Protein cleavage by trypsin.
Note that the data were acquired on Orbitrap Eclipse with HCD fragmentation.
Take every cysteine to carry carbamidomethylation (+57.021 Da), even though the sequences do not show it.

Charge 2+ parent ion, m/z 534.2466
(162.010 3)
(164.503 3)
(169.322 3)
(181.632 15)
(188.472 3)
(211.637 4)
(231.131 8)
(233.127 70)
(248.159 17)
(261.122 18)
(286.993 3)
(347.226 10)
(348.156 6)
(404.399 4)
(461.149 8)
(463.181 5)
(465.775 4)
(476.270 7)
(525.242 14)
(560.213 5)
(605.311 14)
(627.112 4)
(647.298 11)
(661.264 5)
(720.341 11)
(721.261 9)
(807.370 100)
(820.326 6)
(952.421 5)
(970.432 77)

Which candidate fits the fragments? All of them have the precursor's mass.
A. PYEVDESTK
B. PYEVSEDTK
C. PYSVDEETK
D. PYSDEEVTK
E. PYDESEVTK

Chosen: D (PYSDEEVTK).

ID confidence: confident, 99%
Peak identities: 248.159 [y2], 347.226 [y3], 476.270 [y4], 605.311 [y5], 720.341 [y6], 807.370 [y7], 970.432 [y8], 261.122 [b2], 348.156 [b3], 463.181 [b4], 721.261 [b6], 820.326 [b7], 231.131 [y2-NH3], 952.421 [y8-H2O], 233.127 [a2], 525.242 [p-H2O²⁺], 461.149 [internal SDEE]